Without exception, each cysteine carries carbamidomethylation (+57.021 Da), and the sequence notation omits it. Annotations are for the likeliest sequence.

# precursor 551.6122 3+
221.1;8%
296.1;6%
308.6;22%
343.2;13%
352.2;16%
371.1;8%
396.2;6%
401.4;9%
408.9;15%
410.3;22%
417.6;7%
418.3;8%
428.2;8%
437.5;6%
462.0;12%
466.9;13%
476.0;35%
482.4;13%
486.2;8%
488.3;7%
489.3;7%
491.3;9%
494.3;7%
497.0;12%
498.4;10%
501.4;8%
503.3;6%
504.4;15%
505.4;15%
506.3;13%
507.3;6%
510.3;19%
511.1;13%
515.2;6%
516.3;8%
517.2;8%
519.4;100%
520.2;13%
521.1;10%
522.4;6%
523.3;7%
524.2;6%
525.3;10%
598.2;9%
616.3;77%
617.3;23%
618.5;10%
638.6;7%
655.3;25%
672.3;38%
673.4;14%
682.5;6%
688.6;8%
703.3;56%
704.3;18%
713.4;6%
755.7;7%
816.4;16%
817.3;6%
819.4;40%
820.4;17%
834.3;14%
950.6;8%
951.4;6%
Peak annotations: 519.4 = b9++ or y4+; 616.3 = y5+; 703.3 = y6+; 819.4 = b7+; 672.3 = b6+; 476.0 = b8++; 617.3 = y5+ 13C; 308.6 = y5++; 410.3 = b7++; 510.3 = b9-H2O++; 704.3 = y6+ 13C; 820.4 = b7+ 13C; 816.4 = y7-H2O+; 352.2 = y6++; 834.3 = y7+; 673.4 = b6+ 13C; 343.2 = a3+; 466.9 = b8-H2O++; 525.3 = b5+; 491.3 = y8++; 401.4 = b7-H2O++; 598.2 = y5-H2O+; 428.2 = b4+; 950.6 = b8+; 417.6 = y7++; 951.4 = b8+ 13C
ID: RLTGPFFMSPTNER [almost certain, 99%]
Mods: none
Formula: C73H113N21O21S
Calculated monoisotopic mass: 1651.8141 Da
Precursor mass error: +0.4 ppm
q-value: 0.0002
Order not fixed by the main ion series: R1-G4, P10-R14

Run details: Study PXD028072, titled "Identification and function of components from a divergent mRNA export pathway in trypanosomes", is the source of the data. The sample analysed here came from Trypanosoma cruzi Dm28c. Experimental condition: strain: Dm28c; genotype: wild type. Enzyme used for proteolysis: trypsin. The mass spectrometer was LTQ Orbitrap XL ETD. Expect fragment mass errors of up to 0.5 m/z.